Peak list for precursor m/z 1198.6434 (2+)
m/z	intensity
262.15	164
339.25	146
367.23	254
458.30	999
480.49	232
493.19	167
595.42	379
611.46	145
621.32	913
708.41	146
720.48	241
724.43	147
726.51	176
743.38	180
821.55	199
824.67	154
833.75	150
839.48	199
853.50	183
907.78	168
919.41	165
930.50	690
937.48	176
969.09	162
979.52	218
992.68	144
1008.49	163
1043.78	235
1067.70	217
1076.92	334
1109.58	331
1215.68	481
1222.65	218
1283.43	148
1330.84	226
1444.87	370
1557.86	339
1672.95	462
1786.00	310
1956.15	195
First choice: LMPVGLLDLNDGDLPLVYPVDK
Confidence in the match: 99%
Lower-ranked matches: none
Modifications: none
Chemical formula: C110H178N24O33S
Precursor error: +0.6 ppm
Share of listed intensity explained: 66%
Bonds covered: 15 of 21
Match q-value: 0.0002
Neutral mass: 2395.272 Da
Assignments: 262.15 [y2+] | 458.30 [y4+] | 621.32 [y5+] | 720.48 [y6+] | 833.75 [y7+] | 930.50 [y8+] | 1043.78 [y9+] | 1215.68 [y11+] | 1330.84 [y12+] | 1444.87 [y13+] | 1557.86 [y14+] | 1672.95 [y15+] | 1786.00 [y16+] | 1956.15 [y18+] | 1076.92 [y20++] | 611.46 [b6+] | 724.43 [b7+] | 839.48 [b8+] | 1067.70 [y20-H2O++] | 480.49 [b5-H2O+] | 821.55 [b8-H2O+]

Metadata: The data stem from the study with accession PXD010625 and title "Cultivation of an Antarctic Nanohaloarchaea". Sample conditions: run type: fraction series; organism: Candidatus Nanohaloarchaeum antarcticus with Halorubrum lacusprofundi (enrichment co-culture); material: cells (whole cell protein extract); extract: SDS-PAGE gel slice, in-gel trypsin digest; fraction: gel slice 95-175 kDa. Proteins were subjected to digestion with trypsin. The instrument was Orbitrap Fusion Lumos. Fragment masses are of low resolution, good to about 0.5 m/z.